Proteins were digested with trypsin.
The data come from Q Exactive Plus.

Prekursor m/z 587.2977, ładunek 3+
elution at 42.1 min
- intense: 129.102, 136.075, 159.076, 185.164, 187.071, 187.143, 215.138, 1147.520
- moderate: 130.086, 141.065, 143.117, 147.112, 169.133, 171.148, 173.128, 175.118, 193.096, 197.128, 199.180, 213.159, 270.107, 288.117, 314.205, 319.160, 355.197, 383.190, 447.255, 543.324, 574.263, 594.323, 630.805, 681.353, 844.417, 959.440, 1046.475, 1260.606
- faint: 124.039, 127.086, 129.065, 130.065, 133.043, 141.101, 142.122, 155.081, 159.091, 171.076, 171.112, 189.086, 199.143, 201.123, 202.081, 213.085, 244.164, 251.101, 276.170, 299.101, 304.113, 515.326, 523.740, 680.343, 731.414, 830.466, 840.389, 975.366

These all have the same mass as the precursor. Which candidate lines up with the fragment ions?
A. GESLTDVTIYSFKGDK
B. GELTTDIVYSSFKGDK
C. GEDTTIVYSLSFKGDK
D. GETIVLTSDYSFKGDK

Option D: GETIVLTSDYSFKGDK. Matches (b and y ions) = 7 for A, 7 for B, 6 for C and 16 for D.

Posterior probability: 99%
Labelled peaks: 147.11 y1, 319.16 y3, 447.26 y4, 594.32 y5, 681.35 y6, 844.42 y7, 959.44 y8, 1046.48 y9, 523.74 y9++, 1147.52 y10, 574.26 y10++, 1260.61 y11, 630.81 y11++, 680.34 y12++, 187.07 b2, 288.12 b3, 129.10 y1-H2O, 130.09 y1-NH3, 270.11 b3-H2O, 383.19 b4-H2O, 159.08 a2, 171.08 internal-TS-H2O, 185.16 internal-IV-CO, 187.14 internal-TI-CO, 189.09 internal-TS, 197.13 internal-TI-H2O, 213.16 internal-IV, 215.14 internal-TI, 251.10 internal-YS, 276.17 internal-FK, 304.11 internal-TSD, 314.21 internal-TIV, 136.08 Imm-Y